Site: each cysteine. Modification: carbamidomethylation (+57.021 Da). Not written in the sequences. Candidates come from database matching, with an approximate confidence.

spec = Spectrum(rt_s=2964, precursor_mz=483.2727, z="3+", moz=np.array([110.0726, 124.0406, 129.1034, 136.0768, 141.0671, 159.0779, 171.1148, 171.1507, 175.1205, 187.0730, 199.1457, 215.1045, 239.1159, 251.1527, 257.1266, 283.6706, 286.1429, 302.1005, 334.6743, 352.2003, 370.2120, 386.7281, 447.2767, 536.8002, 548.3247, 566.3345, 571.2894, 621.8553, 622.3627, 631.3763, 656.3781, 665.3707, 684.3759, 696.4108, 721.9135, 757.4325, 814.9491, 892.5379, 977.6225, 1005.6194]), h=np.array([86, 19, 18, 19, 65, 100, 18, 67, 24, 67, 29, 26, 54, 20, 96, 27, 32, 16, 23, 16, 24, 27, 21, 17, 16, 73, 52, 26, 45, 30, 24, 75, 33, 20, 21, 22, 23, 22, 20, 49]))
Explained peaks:
257.1266  y2 +HT
370.2120  y3 +I
566.3345  y5 +PV
283.6706  y5²⁺
631.3763  y11²⁺
187.0730  b2 +GQ[Deamidated]
302.1005  b3 +D
571.2894  b5 +IR
684.3759  b6 +I
239.1159  y2-H2O
352.2003  y3-H2O
548.3247  y5-H2O
622.3627  y11-H2O²⁺
159.0779  a2
656.3781  a6
251.1527  internal IH
447.2767  internal PVIH
110.0726  immonium H
Best match: GQ[Deamidated]DIRIPTPVIHT
Chance of being right: 99%
Molecular formula: C64H106N18O20 | Calculated monoisotopic mass: 1446.7831 Da | Error: +9.1 ppm | Matched intensity: 55% | Cleavages seen: 7 of 12 | Protein's organism: Homo sapiens | Order not fixed by the main ion series: G1-Q2, I4-R5, P7-T8, P9-V10, H12-T13

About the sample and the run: organism=Homo sapiens. Frag. method: HCD.